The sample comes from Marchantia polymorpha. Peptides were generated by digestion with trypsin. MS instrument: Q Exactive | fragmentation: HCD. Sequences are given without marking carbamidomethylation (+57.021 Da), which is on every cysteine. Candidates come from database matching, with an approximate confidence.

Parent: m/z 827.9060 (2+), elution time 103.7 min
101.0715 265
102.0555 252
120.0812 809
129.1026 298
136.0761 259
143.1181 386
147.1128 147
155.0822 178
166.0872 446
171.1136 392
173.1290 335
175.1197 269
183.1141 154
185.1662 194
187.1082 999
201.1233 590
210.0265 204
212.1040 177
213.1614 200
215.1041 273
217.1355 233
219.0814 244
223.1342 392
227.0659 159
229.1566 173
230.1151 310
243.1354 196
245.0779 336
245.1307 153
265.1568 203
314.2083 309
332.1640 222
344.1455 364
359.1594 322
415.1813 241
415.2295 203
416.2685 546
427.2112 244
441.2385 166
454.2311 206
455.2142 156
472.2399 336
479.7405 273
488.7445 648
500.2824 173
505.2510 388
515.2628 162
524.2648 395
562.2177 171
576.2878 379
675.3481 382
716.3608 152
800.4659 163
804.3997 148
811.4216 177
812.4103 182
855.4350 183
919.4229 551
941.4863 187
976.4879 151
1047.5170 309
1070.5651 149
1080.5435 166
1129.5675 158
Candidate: QTELPFLM(+15.99)AVEDVF
Estimated confidence: very strong, 99%
Theoretical neutral mass: 1653.7960 Da
Explained intensity: 32%
Bond coverage: 8 of 13
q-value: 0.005
Measured neutral mass: 1653.797 Da
Cleavage: one end was not made by the enzyme
Peak identities:
101.0715	a1+
102.0555	immonium E
120.0812	immonium F
166.0872	y1+
212.1040	b2-H2O+
230.1151	b2+
265.1568	y2+
332.1640	LM(+15.99)A internal
344.1455	VED internal
359.1594	b3+
441.2385	TELP internal
454.2311	b4-H2O+
455.2142	b4-NH3+
472.2399	b4+
505.2510	PFLM(+15.99) internal
576.2878	PFLM(+15.99)A internal
716.3608	b6+
976.4879	b8+
1047.5170	b9+
1129.5675	b10-NH3+